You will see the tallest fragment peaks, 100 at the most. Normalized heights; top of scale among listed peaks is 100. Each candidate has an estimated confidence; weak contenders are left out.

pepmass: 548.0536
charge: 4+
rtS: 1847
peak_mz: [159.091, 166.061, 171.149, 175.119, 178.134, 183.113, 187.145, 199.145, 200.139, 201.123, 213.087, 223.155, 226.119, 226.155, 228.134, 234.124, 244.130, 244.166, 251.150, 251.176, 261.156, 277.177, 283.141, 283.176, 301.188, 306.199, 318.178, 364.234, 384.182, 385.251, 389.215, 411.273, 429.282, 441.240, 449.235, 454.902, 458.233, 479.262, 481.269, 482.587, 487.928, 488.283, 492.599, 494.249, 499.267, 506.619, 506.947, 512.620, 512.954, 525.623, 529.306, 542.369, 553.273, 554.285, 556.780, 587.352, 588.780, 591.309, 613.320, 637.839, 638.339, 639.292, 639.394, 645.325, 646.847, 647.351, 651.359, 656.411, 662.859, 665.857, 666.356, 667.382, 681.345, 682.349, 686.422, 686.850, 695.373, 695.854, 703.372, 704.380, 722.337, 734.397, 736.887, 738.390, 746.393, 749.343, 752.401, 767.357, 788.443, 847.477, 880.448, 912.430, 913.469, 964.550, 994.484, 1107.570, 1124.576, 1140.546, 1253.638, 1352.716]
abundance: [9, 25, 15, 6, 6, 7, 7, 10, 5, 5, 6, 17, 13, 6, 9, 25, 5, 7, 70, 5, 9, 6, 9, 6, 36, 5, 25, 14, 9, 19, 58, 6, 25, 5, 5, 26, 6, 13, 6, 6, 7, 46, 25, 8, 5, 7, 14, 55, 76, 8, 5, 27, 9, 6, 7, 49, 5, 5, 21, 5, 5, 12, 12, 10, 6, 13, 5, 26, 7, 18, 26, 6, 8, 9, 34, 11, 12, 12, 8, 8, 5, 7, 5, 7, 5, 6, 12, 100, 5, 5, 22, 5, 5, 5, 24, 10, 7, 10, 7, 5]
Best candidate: IHLDC(cam)PGRKPDTIVVVAGNK
How sure: 99%
Close rivals: none
Formula: C95H161N29O28S | Matched intensity: 28% | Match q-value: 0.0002 | Residues whose order the peaks leave open: I1-H2, P6-D11, N19-K20
Labelled peaks: 261.16 is y2+, 318.18 is y3+, 389.22 is y4+, 488.28 is y5+, 587.35 is y6+, 686.42 is y7+, 251.15 is b2+, 364.23 is b3+, 479.26 is b4+, 639.29 is b5+, 645.33 is b11++, 695.85 is b12++, 244.13 is y2-NH3+, 686.85 is b12-H2O++, 223.16 is a2+, 228.13 is internal VAG, 651.36 is internal PGRKPD

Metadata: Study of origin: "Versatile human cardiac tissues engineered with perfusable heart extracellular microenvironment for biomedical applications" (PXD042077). The sample analysed here came from Sus scrofa domesticus. The sample: material: decellularized heart extracellular matrix hydrogel. Proteolysis was carried out with trypsin. Spectra from Q Exactive HF, fragmentation method HCD.